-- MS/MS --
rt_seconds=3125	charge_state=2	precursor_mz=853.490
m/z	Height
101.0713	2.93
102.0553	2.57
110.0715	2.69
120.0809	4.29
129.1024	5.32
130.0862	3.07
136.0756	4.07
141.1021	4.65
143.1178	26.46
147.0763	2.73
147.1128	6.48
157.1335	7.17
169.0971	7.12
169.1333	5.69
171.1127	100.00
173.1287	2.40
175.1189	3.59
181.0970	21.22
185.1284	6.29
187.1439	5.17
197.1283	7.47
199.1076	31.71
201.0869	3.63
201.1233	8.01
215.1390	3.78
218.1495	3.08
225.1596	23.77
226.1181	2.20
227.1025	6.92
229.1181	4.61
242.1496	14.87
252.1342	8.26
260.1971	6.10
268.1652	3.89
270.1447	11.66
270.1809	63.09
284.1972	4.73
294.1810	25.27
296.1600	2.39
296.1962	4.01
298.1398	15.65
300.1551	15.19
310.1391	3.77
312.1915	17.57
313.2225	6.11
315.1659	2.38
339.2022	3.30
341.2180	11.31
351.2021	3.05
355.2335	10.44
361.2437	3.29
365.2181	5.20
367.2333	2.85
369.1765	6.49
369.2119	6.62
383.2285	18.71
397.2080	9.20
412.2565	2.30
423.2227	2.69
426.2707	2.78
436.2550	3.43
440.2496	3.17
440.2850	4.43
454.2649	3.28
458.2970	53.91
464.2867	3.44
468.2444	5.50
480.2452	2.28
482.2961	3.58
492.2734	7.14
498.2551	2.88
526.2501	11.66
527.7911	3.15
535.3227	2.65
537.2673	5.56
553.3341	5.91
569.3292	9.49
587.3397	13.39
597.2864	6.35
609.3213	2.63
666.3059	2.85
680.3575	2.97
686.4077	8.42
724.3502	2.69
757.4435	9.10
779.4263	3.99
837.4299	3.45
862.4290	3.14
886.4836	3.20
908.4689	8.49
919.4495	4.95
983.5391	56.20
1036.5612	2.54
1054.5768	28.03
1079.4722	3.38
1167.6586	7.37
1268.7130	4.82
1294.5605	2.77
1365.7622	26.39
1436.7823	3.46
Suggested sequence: VAVAPTIAPEAVEPTLK
Reliability: 0.99
Monoisotopic mass: 1704.9662 Da | Bond coverage: 15 of 16 | Protein match: Ycf51-like protein (Synpcc7942_1786, Q31MA3) | Neutral mass: 1704.965 Da
Annotation: y1 +K (147.11) | y2 +L (260.20) | y3 +T (361.24) | y4 +P (458.30) | y5 +E (587.34) | y6 +V (686.41) | y7 +A (757.44) | y8 +E (886.48) | y9 +P (983.54) | y9²⁺ (492.27) | y10 +A (1054.58) | y10²⁺ (527.79) | y11 +I (1167.66) | y12 +T (1268.71) | y13 +P (1365.76) | b2 +VA (171.11) | b3 +V (270.18) | b4 +A (341.22) | y1-H2O (129.10) | y1-NH3 (130.09) | y4-H2O (440.29) | y5-H2O (569.33) | y10-H2O (1036.56) | a2 (143.12) | a4 (313.22) | int. AP-CO (141.10) | int. IA-CO (157.13) | int. AP (169.10) | int. PT-H2O (181.10) | int. IA (185.13) | int. TI-CO (187.14) | int. TI-H2O (197.13) | int. PT (199.11) | int. EA (201.09) | int. VE-CO (201.12) | int. TI (215.14) | int. PE (227.10) | int. VE (229.12) | int. AVA (242.15) | int. APT-H2O (252.13) | int. VAP (268.17) | int. APT (270.14) | int. PTI-H2O (294.18) | int. APE (298.14) | int. EAV (300.16) | int. PTI (312.19) | int. AVAP (339.20) | int. APEA (369.18) | int. VAPT (369.21) | int. APTI (383.23) | int. PEAV (397.21) | int. PEAVE (526.25) | int. PTIAPE (609.32) | Imm-E (102.06)

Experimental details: The sample was taken from Synechococcus elongatus PCC 7942 = FACHB-805. Sample conditions: strain: PCC 7942; material: isolated thylakoid membranes; genotype: wild type; medium: BG11; treatment: growth light (40 µmol photons m-2 s-1); time: 14 days. Enzyme: trypsin. For these measurements the instrument was Q Exactive.